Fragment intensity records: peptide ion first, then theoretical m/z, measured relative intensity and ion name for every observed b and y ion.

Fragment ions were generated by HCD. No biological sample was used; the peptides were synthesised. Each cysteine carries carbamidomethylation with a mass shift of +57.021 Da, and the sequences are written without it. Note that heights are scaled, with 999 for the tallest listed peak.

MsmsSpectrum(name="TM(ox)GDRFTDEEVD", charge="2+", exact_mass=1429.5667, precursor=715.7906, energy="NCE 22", ms2=[(134.045,20,"y1"),(233.113,170,"y2"),(249.090,30,"b2"),(362.156,30,"y3"),(470.695,20,"b8^2"),(535.216,60,"b9^2"),(577.240,10,"b5"),(599.738,999,"b10^2"),(649.272,500,"b11^2"),(707.273,40,"y6"),(724.308,10,"b6"),(825.356,30,"b7"),(940.383,30,"b8"),(1069.426,60,"b9"),(1182.491,30,"y10"),(1198.468,260,"b10")])

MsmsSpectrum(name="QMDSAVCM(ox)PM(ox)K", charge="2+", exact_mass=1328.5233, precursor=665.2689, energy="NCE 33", ms2=[(147.113,120,"y1"),(260.106,150,"b2"),(294.148,100,"y2"),(375.133,40,"b3"),(391.201,999,"y3"),(399.171,30,"y6^2"),(533.202,50,"b5"),(538.236,190,"y4"),(698.267,669,"y5"),(797.335,460,"y6"),(868.373,210,"y7"),(955.405,110,"y8"),(1070.432,200,"y9"),(1201.472,20,"y10")])

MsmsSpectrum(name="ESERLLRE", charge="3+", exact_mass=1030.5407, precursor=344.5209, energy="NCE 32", ms2=[(148.060,110,"y1"),(217.082,80,"b2"),(304.162,659,"y2"),(343.719,989,"y5^2"),(408.240,539,"y6^2"),(417.246,999,"y3"),(442.751,90,"b7^2"),(451.756,829,"y7^2"),(530.330,589,"y4")])

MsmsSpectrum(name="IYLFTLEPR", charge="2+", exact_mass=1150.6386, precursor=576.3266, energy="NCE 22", ms2=[(272.172,160,"y2"),(277.155,989,"b2"),(381.711,10,"y6^2"),(390.239,410,"b3"),(401.214,180,"y3"),(438.253,110,"y7^2"),(514.298,240,"y4"),(519.785,60,"y8^2"),(537.307,80,"b4"),(615.346,579,"y5"),(638.355,60,"b5"),(751.439,40,"b6"),(762.414,819,"y6"),(875.499,999,"y7"),(880.482,40,"b7"),(1038.562,120,"y8")])

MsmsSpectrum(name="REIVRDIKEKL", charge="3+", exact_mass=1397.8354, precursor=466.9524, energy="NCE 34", ms2=[(132.102,294,"y1"),(260.197,255,"y2"),(286.151,78,"b2"),(327.706,98,"b5^2"),(385.219,764,"b6^2"),(389.239,39,"y3"),(399.235,118,"b3"),(441.761,137,"b7^2"),(451.277,20,"y7^2"),(498.303,176,"b4"),(505.809,999,"b8^2"),(517.334,59,"y4"),(570.330,803,"b9^2"),(621.874,20,"y10^2"),(634.378,451,"b10^2")])

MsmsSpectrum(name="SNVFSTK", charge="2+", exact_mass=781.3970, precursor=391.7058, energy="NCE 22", ms2=[(147.113,120,"y1"),(202.082,979,"b2"),(248.160,110,"y2"),(291.168,60,"y5^2"),(301.151,200,"b3"),(335.193,759,"y3"),(348.190,30,"y6^2"),(482.261,969,"y4"),(581.329,999,"y5"),(695.372,120,"y6")])

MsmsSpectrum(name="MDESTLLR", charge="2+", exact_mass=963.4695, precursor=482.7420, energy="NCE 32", ms2=[(175.119,240,"y1"),(247.075,500,"b2"),(288.203,130,"y2"),(376.117,80,"b3"),(401.287,120,"y3"),(502.335,250,"y4"),(589.367,599,"y5"),(718.409,779,"y6"),(833.436,999,"y7")])

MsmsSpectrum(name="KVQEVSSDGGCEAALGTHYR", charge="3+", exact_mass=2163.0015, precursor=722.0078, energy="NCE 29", ms2=[(175.119,80,"y1"),(228.171,70,"b2"),(238.124,40,"y3^2"),(317.159,80,"y5^2"),(338.182,110,"y2"),(356.229,80,"b3"),(373.701,130,"y6^2"),(409.219,130,"y7^2"),(444.738,140,"y8^2"),(475.241,100,"y3"),(485.272,100,"b4"),(494.241,50,"b10^2"),(509.259,70,"y9^2"),(574.256,100,"b11^2"),(576.289,120,"y4"),(584.340,260,"b5"),(589.275,80,"y10^2"),(617.785,30,"y11^2"),(633.310,999,"y5"),(638.777,190,"b12^2"),(646.296,130,"y12^2"),(671.372,50,"b6"),(674.296,210,"b13^2"),(703.810,60,"y13^2"),(709.814,110,"b14^2"),(746.394,629,"y6"),(766.357,40,"b15^2"),(790.842,190,"y15^2"),(817.432,609,"y7"),(840.376,120,"y16^2"),(873.431,120,"b8"),(888.469,400,"y8"),(904.897,90,"y17^2"),(913.921,30,"b18^2"),(930.453,70,"b9"),(968.926,120,"y18^2"),(987.474,210,"b10"),(1017.511,190,"y9"),(1018.461,140,"y19^2"),(1147.505,90,"b11"),(1276.547,50,"b12"),(1347.584,70,"b13"),(1418.622,140,"b14")])

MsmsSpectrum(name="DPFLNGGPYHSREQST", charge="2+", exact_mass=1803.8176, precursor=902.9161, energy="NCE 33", ms2=[(120.066,30,"y1"),(207.098,30,"y2"),(213.087,420,"b2"),(360.155,999,"b3"),(473.239,220,"b4"),(552.757,70,"y9^2"),(581.268,50,"y10^2"),(587.282,90,"b5"),(609.779,120,"y11^2"),(620.300,130,"y5"),(644.304,50,"b6"),(666.800,190,"y12^2"),(701.325,70,"b7"),(707.332,430,"y6"),(723.342,280,"y13^2"),(735.842,50,"b13^2"),(796.876,140,"y14^2"),(799.871,90,"b14^2"),(843.387,50,"b15^2"),(844.391,290,"y7"),(845.403,709,"y15^2"),(1007.454,40,"y8"),(1098.500,40,"b10"),(1104.507,350,"y9"),(1161.528,210,"y10"),(1218.550,519,"y11"),(1332.593,509,"y12"),(1445.677,120,"y13")])

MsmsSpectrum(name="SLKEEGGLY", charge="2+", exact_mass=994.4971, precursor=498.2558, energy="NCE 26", ms2=[(182.081,999,"y1"),(201.123,90,"b2"),(295.165,130,"y2"),(329.218,10,"b3"),(351.177,20,"b7^2"),(407.719,20,"b8^2"),(409.208,20,"y4"),(458.261,30,"b4"),(587.304,70,"b5"),(644.325,30,"b6"),(701.346,390,"b7"),(795.388,430,"y7"),(814.430,669,"b8"),(908.472,10,"y8")])

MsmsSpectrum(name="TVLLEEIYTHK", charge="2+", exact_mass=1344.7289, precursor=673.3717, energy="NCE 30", ms2=[(147.113,130,"y1"),(201.123,999,"b2"),(284.172,210,"y2"),(314.207,500,"b3"),(385.219,170,"y3"),(427.292,60,"b4"),(460.230,70,"y7^2"),(516.772,120,"y8^2"),(548.283,270,"y4"),(573.314,320,"y9^2"),(622.848,30,"y10^2"),(661.367,160,"y5"),(685.377,40,"b6"),(790.409,310,"y6"),(919.452,729,"y7"),(1032.536,629,"y8"),(1145.620,629,"y9")])

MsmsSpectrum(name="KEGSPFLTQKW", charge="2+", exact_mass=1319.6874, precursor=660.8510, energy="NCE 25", ms2=[(205.097,233,"y1"),(258.145,96,"b2"),(315.166,55,"b3"),(333.192,520,"y2"),(380.205,14,"b7^2"),(402.198,301,"b4"),(430.729,55,"b8^2"),(460.255,27,"y7^2"),(461.251,123,"y3"),(494.759,27,"b9^2"),(499.251,27,"b5"),(558.806,356,"b10^2"),(562.298,315,"y4"),(596.803,14,"y10^2"),(646.320,260,"b6"),(675.382,137,"y5"),(759.404,602,"b7"),(822.451,27,"y6"),(860.451,424,"b8"),(919.504,438,"y7"),(988.510,999,"b9"),(1006.536,68,"y8"),(1063.557,411,"y9"),(1116.605,301,"b10"),(1192.600,424,"y10")])

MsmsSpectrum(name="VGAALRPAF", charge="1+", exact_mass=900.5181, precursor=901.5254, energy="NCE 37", ms2=[(157.097,240,"b2"),(166.086,50,"y1"),(228.134,899,"b3"),(237.123,100,"y2"),(299.171,889,"b4"),(334.176,559,"y3"),(412.255,240,"b5"),(490.277,130,"y4"),(568.357,999,"b6"),(603.361,50,"y5"),(665.409,60,"b7"),(674.398,40,"y6"),(736.446,90,"b8"),(745.436,60,"y7"),(802.457,30,"y8")])

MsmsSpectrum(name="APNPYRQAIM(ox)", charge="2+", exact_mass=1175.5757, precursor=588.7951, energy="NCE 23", ms2=[(166.053,799,"y1"),(169.097,200,"b2"),(279.137,230,"y2"),(283.140,320,"b3"),(350.174,40,"y3"),(380.193,20,"b4"),(414.212,20,"b7^2"),(447.729,270,"y7^2"),(449.730,190,"b8^2"),(478.233,50,"y4"),(504.750,519,"y8^2"),(506.272,420,"b9^2"),(543.256,30,"b5"),(553.277,999,"y9^2"),(634.334,80,"y5"),(699.357,60,"b6"),(797.397,60,"y6"),(827.416,60,"b7"),(894.450,849,"y7"),(898.453,200,"b8"),(1008.493,300,"y8"),(1011.537,450,"b9")])